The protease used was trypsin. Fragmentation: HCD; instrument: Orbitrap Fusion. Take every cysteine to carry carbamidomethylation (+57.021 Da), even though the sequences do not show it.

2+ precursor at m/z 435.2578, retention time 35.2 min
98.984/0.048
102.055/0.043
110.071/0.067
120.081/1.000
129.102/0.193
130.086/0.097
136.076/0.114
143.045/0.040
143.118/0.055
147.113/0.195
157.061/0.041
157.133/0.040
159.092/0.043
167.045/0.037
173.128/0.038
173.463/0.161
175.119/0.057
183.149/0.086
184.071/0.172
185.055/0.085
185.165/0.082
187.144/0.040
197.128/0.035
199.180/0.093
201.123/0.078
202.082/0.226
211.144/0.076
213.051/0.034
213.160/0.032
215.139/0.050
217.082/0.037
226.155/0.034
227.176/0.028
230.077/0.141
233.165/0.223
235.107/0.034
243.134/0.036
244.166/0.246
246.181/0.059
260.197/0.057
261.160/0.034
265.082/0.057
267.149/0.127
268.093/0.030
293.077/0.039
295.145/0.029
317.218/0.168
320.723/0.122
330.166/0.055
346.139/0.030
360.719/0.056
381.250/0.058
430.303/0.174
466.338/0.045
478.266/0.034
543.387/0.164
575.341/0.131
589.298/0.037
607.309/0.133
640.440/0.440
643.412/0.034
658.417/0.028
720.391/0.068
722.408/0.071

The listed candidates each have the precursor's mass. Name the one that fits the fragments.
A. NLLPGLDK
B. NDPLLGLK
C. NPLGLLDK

B
Totals of matched b and y ions: 1 for A, 8 for B and 2 for C.

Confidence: 99%
Fragment ions:
129.102: y1-H2O
130.086: y1-NH3
147.113: y1
202.082: a2
213.051: b2-NH3
230.077: b2
260.197: y2
317.218: y3
320.723: y6²⁺
381.250: internal-PLLG
430.303: y4
543.387: y5
640.440: y6